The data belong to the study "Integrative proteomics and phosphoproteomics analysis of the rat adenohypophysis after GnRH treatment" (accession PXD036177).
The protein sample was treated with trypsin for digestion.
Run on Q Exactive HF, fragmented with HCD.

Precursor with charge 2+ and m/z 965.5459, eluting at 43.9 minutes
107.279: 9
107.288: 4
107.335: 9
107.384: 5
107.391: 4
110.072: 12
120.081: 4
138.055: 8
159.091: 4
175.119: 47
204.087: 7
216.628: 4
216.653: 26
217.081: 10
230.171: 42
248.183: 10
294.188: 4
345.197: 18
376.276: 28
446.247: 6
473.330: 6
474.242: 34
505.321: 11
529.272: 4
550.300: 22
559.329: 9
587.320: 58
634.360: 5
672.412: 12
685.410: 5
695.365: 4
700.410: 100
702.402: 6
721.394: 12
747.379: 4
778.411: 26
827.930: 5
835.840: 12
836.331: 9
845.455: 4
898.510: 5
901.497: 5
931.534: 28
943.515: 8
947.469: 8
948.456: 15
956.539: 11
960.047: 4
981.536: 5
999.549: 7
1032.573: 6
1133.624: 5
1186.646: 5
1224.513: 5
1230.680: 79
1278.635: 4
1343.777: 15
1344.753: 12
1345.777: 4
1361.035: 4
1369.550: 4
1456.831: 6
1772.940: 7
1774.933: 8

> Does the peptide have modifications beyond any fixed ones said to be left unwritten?
Yes, specifically a TMT 6/10/11-plex tag on the N-terminus, deamidation on Q12 and a TMT 6/10/11-plex tag on K13.

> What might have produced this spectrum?
1. [TMT6plex]-DEILPTTPISEQ[Deamidated]K[TMT6plex] - very high

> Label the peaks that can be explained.
217.081 -> internal SE | 230.171 -> cleaved tag | 345.197 -> b1 | 376.276 -> y1 | 446.247 -> a2 | 474.242 -> b2 | 505.321 -> y2 | 559.329 -> a3 | 587.320 -> b3 | 634.360 -> y3 | 672.412 -> a4 | 700.410 -> b4 | 721.394 -> y4 | 898.510 -> b6 | 931.534 -> y6 | 956.539 -> p-H2O 2+ | 981.536 -> b7-H2O | 999.549 -> b7 | 1032.573 -> y7 | 1133.624 -> y8 | 1230.680 -> y9 | 1343.777 -> y10 | 1456.831 -> y11

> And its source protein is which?
Small ribosomal subunit protein uS3 (Rps3, P62909), residues 215 to 227; the same sequence is also encoded elsewhere (other genes: 2).

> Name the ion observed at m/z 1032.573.
Peak m/z 1032.573 -> y7: the last 7 residues (TPISEQK), charge 1+.

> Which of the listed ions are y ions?
y1, y2, y3, y4, y6, y7, y8, y9, y10 and y11.